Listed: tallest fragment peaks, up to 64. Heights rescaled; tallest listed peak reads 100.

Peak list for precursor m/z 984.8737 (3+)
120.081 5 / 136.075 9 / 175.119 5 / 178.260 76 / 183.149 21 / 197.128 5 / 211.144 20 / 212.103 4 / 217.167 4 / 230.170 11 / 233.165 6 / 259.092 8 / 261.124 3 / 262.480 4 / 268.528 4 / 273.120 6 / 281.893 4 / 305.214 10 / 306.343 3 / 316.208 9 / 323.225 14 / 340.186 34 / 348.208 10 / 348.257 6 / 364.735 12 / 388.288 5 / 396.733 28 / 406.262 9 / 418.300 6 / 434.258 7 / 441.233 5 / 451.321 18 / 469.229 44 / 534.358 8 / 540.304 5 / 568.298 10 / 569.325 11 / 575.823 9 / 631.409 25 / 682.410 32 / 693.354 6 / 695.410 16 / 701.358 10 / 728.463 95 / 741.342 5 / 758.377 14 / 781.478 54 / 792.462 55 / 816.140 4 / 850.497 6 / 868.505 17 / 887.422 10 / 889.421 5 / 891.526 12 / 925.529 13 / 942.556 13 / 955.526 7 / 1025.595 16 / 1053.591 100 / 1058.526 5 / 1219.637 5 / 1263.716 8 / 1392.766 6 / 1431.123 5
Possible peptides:
  [+304.2071]-TYLVSGQPLEEVITYYPPM[+15.9949]K[+304.2071]: near certain
Modified residues: a TMTpro tag on the N-terminus, oxidation on M19 and a TMTpro tag on K20; Chemical formula: C125[13C]14H216N24[15N]4O39S; Monoisotopic mass: 2951.5851 Da; Intensity explained: 74%; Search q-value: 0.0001; Organism: Mus musculus
Peak assignments: b7 (1053.591) | y4-CH4SO (728.463) | y4 (792.462) | b4 (781.478) | int PLEE (469.229) | int PLE (340.186) | b3 (682.410) | y4 2+ (396.733) | y3-CH4SO (631.409) | int PL-CO (183.149) | int PL (211.144) | y1 (451.321) | b5 (868.505) | a7 (1025.595) | y3 (695.410) | b6 (925.529) | y5-CH4SO (891.526) | y4-CH4SO 2+ (364.735) | b2 (569.325) | tag ion (305.214) | int PLEEV (568.298) | y3 2+ (348.208) | immonium Y (136.075) | b1 (406.262) | y3-CH4SO 2+ (316.208) | int EE (259.092) | y2-CH4SO (534.358) | b9 (1263.716) | y5 (955.526) | b5-H2O (850.497) | b10 (1392.766) | int SGQ (273.120) | y7 (1219.637) | int YP (261.124)

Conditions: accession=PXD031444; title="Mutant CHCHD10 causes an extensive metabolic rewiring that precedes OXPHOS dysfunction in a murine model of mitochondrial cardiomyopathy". Sample from Mus musculus. Digestion protease: trypsin. Run on Orbitrap Fusion Lumos, fragmented with HCD.